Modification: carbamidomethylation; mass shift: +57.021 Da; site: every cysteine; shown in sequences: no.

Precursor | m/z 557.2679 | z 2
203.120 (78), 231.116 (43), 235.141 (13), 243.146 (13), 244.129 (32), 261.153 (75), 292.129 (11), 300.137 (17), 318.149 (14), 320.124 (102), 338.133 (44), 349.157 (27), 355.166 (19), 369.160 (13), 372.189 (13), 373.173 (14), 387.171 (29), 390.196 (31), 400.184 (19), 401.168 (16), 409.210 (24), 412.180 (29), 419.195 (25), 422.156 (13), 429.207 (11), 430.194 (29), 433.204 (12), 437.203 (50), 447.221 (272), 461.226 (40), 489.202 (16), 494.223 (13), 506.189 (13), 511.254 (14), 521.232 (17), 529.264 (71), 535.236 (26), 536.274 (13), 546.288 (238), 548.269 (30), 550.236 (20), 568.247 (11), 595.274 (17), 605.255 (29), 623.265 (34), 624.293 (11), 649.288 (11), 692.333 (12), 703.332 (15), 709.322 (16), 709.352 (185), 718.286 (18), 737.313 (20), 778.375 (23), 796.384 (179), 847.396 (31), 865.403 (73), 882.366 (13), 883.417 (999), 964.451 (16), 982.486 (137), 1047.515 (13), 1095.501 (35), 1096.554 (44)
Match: MVSSYVGENK
Probability correct: 99%
Alternative assignments: none in contention
Formula: C47H76N12O17S; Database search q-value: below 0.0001; Observed mass: 1112.521 Da
Ion assignments: 203.120 (a_2), 231.116 (b_2), 243.146 (y_2-H2O), 244.129 (y_2-NH3), 261.153 (y_2), 300.137 (b_3-H2O), 318.149 (b_3), 320.124 (internal-SSY-H2O), 338.133 (internal-SSY), 372.189 (y_3-H2O), 373.173 (y_3-NH3), 387.171 (b_4-H2O), 390.196 (y_3), 400.184 (internal-VGEN), 429.207 (y_4-H2O), 430.194 (y_4-NH3), 433.204 (y_8-H2O++), 437.203 (internal-VSSY), 447.221 (y_4), 529.264 (y_5-NH3), 546.288 (y_5), 550.236 (b_5-H2O), 568.247 (b_5), 709.352 (y_6), 778.375 (y_7-H2O), 796.384 (y_7), 865.403 (y_8-H2O), 883.417 (y_8), 982.486 (y_9)

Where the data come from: The biological source of the sample is Caulobacter vibrioides NA1000. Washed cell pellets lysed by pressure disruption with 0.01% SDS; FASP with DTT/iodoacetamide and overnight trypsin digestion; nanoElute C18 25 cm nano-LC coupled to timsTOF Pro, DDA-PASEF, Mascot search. The digest was prepared with trypsin. Note that the instrument was timsTOF Pro.